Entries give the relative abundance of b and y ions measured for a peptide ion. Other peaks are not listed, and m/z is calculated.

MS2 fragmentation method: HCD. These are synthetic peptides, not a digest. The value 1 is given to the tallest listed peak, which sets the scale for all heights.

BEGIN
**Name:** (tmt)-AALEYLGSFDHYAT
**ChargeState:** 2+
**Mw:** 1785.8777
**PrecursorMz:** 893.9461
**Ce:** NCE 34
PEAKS
1296.667/1.00 b10; 717.367/0.90 b11^2; 777.434/0.81 b5; 614.371/0.72 b4; 890.518/0.53 b6; 372.244/0.27 b2
947.540/0.27 b7; 1034.572/0.27 b8; 798.898/0.26 b12^2; 834.417/0.26 b13^2; 485.328/0.23 b3; 301.207/0.20 b1
491.225/0.14 y4; 1181.640/0.08 b9; 606.252/0.05 y5
END

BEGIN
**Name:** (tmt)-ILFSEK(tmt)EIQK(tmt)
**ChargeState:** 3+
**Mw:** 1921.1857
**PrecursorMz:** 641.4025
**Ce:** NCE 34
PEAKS
790.477/1.00 y9^2; 343.254/0.80 b1; 653.395/0.72 b7^2; 552.363/0.59 y5^2; 733.935/0.59 y8^2; 456.338/0.45 b2
376.276/0.41 y1; 504.334/0.39 y2; 660.400/0.38 y7^2; 617.418/0.35 y3; 709.937/0.27 b8^2; 588.873/0.23 b6^2
773.966/0.23 b9^2; 603.407/0.20 b3; 746.461/0.14 y4; 819.481/0.14 b5; 616.884/0.13 y6^2; 690.439/0.08 b4
1319.793/0.02 y7
END

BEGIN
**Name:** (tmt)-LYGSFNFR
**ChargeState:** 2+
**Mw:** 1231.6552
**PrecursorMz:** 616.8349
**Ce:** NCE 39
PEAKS
175.119/1.00 y1; 343.254/0.86 b1; 650.371/0.56 b4; 890.416/0.47 y7; 911.482/0.34 b6; 563.339/0.26 b3
506.318/0.25 b2; 797.440/0.25 b5; 727.352/0.21 y6; 322.187/0.20 y2; 436.230/0.06 y3; 583.299/0.06 y4
670.331/0.05 y5
END

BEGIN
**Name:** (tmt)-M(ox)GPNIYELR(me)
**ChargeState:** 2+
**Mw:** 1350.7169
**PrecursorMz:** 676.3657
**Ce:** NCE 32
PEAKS
302.219/1.00 y2; 189.135/0.47 y1; 975.526/0.21 y8; 1050.513/0.17 b7; 377.206/0.16 b1; 758.407/0.12 b5
918.504/0.07 y7; 594.325/0.05 y4; 1163.597/0.05 b8; 434.227/0.04 b2; 921.470/0.03 b6; 431.261/0.02 y3
707.409/0.02 y5
END

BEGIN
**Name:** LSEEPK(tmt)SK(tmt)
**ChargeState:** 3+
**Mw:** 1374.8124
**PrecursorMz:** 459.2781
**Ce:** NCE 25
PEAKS
459.313/1.00 y4^2; 631.871/0.42 y7^2; 588.355/0.41 y6^2; 523.834/0.20 y5^2; 201.123/0.10 b2; 463.308/0.04 y2
330.166/0.03 b3; 376.276/0.03 y1; 410.786/0.03 y3^2
END